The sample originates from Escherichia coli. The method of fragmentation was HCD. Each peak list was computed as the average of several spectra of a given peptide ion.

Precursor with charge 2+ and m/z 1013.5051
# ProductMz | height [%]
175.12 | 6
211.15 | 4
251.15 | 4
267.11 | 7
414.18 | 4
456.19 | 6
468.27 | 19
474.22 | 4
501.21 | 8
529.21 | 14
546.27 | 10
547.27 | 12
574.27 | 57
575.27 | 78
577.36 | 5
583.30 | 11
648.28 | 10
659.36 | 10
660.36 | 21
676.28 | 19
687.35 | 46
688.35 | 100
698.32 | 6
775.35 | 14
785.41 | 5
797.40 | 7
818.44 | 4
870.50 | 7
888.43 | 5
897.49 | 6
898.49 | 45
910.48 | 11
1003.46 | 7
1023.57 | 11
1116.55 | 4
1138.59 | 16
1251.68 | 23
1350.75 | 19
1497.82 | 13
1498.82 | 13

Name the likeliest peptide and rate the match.
#1 FDEHFVLDILVDDGHVR (0.99)

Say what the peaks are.
175.12 = y1; 414.18 = int EHF; 468.27 = y4; 501.21 = a4; 529.21 = b4; 583.30 = y5; 648.28 = a5; 676.28 = b5; 698.32 = y6; 775.35 = b6; 797.40 = y7; 888.43 = b7; 910.48 = y8; 1003.46 = b8; 1023.57 = y9; 1116.55 = b9; 1138.59 = y10; 1251.68 = y11; 1350.75 = y12; 1497.82 = y13; 1498.82 = y13 13C

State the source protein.
Fumarate reductase flavoprotein subunit (frdA, P00363), residues 153 to 169.

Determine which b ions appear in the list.
b4, b5, b6, b7, b8 and b9.

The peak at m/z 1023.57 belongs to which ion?
The ion observed at m/z 1023.57 is y9. It represents the last 9 residues (ILVDDGHVR), charge 1+.

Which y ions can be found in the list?
y1, y4, y5, y6, y7, y8, y9, y10, y11, y12 and y13.